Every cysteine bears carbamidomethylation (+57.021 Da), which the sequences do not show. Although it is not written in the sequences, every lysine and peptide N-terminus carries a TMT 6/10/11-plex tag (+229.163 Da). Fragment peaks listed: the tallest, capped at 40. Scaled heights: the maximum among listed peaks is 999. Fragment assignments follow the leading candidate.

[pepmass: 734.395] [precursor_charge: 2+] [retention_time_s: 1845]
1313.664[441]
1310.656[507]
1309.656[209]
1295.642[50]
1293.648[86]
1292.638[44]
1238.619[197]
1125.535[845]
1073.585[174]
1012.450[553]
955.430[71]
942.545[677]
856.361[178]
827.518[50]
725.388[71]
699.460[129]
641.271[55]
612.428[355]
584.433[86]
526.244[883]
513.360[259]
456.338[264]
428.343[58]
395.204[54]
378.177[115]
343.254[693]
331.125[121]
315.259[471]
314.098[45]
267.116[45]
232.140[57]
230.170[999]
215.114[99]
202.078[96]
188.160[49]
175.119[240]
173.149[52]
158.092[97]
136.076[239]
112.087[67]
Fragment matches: {"175.119": "y1+ +R", "232.140": "y2+ +G", "395.204": "y3+ +Y", "526.244": "y4+ +M", "641.271": "y5+ +D", "856.361": "y7+ +SQ", "955.430": "y8+ +V", "1012.450": "y9+ +G", "1125.535": "y10+ +I", "343.254": "b1+ +I", "456.338": "b2+ +I", "513.360": "b3+ +G", "612.428": "b4+ +V", "699.460": "b5+ +S", "827.518": "b6+ +Q", "942.545": "b7+ +D", "1073.585": "b8+ +M", "158.092": "y1-NH3+", "215.114": "y2-NH3+", "378.177": "y3-NH3+", "315.259": "a1+", "428.343": "a2+", "584.433": "a4+", "725.388": "parent-H2O++", "331.125": "int. SQD", "112.087": "R-NH3 immonium", "136.076": "Y immonium", "230.170": "intact tag"}
Best match: IIGVSQDMYGR
Assignment confidence: firm, 99%
PTMs: only the fixed ones; Calculated monoisotopic mass: 1466.7754 Da; Intensity explained: 81%; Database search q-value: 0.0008; Precursor neutral mass: 1466.775 Da; Residues the ladder does not order: none

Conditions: The specimen is from Chryseobacterium sp. P567. Sample details: strain: WX1; material: cells; time: 24 h; medium: doxycycline degradation medium. Enzyme: trypsin. Spectra were recorded on Orbitrap Exploris 480 using HCD fragmentation.